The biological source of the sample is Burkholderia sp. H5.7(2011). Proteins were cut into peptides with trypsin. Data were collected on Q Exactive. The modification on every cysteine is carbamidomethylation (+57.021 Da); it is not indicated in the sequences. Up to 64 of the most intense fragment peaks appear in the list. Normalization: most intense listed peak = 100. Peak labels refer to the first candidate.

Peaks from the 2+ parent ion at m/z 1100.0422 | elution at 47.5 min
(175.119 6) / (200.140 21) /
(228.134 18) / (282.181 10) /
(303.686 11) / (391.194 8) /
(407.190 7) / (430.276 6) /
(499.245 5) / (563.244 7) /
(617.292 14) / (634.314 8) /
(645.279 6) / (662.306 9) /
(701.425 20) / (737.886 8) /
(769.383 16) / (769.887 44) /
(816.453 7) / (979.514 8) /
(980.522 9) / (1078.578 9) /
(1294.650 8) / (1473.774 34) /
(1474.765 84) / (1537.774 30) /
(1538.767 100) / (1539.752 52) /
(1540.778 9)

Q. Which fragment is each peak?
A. y1 +R at 175.119, y4 +LAA at 430.276, y7 +SAI at 701.425, y8 +D at 816.453, y9 +Y at 979.514, y10 +V at 1078.578, y14 at 1537.774, y14++ at 769.383, b2 +NL at 228.134, b3 +Y at 391.194, b5 +DG at 563.244, b6 +V at 662.306, b6-NH3 at 645.279, a2 at 200.140, a6 at 634.314, y9 13C at 980.522

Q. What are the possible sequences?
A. NLYDGVPM(ox)SQVYDSAILAAR
Confidence in the match: near certain, 99%

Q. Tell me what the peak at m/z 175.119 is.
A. Identity of m/z 175.119: y1 - the last residue (R), charge 1+.

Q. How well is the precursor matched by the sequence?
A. Expected m/z 1100.0412; deviation +0.9 ppm.

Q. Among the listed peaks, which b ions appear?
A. b2, b3, b5 and b6.

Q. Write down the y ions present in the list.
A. y1, y4, y7, y8, y9, y10 and y14.